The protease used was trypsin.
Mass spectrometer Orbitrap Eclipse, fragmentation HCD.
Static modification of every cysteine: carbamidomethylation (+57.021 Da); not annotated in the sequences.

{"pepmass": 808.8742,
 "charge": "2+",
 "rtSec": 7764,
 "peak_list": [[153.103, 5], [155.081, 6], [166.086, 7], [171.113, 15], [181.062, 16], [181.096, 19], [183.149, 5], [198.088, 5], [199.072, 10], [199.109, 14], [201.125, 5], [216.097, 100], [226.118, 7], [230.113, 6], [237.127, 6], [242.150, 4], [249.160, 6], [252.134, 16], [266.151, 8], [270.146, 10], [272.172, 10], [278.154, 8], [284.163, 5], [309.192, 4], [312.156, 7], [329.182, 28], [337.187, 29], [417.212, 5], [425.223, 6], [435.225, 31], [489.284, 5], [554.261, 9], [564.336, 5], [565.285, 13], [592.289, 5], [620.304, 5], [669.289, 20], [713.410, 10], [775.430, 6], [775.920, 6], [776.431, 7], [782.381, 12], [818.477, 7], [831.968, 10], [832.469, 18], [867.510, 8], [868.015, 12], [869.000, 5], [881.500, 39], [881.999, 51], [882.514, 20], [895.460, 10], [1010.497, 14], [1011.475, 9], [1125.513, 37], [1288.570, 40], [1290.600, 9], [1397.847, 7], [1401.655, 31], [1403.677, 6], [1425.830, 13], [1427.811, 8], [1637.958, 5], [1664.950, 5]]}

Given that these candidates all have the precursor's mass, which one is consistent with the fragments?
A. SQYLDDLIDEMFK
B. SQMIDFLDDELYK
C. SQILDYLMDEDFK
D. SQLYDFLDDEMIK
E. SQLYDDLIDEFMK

Choice E, SQLYDDLIDEFMK. The number of matched b and y ions is 9 for A, 2 for B, 4 for C, 6 for D and 12 for E.

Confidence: 99%
Assignments: y2 = 278.154; y3 = 425.223; y4 = 554.261; y5 = 669.289; y6 = 782.381; y7 = 895.460; y8 = 1010.497; y9 = 1125.513; y10 = 1288.570; y11 = 1401.655; b2 = 216.097; b3 = 329.182; b2-18 = 198.088; b2-17 = 199.072; b3-17 = 312.156